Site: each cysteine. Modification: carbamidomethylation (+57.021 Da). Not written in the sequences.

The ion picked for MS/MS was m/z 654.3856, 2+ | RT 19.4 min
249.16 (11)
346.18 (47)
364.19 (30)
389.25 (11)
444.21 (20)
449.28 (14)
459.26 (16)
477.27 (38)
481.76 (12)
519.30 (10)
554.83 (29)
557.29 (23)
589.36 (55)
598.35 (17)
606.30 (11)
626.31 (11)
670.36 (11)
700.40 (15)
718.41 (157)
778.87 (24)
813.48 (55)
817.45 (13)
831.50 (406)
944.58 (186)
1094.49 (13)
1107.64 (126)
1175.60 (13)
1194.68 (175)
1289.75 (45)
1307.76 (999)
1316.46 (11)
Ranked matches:
1. LSYILESNIKK [very strong, 99%]
Modified residues: none; Molecular formula: C60H102N14O18; Theoretical neutral mass: 1306.7497 Da; Mass error: +5.3 ppm; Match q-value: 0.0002; Source protein: ATP synthase subunit alpha (atp1, A0A222AK68); Organism: Phytophthora nicotianae; Observed mass: 1306.757 Da; Cleavage: one end was not made by the enzyme
Fragment ions: 346.18 [b3-H2O], 364.19 [b3], 449.28 [a4], 459.26 [b4-H2O], 477.27 [b4], 589.36 [y5], 700.40 [y6-H2O], 718.41 [y6], 813.48 [y7-H2O], 831.50 [y7], 944.58 [y8], 1107.64 [y9], 1194.68 [y10], 1307.76 [precursor]

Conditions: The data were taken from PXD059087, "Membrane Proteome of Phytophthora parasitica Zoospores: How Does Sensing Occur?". The material is from Phytophthora nicotianae. The sample: material: zoospore flagella membrane fraction; time: zoospore stage; medium: V8 liquid medium, then 2% water agar for 7 days, zoospores released in water; extract: membrane-enriched (Mem-PER), SDS-PAGE gel band in-gel tryptic digest. The peptides come from proteins digested with trypsin. Measured on timsTOF Pro.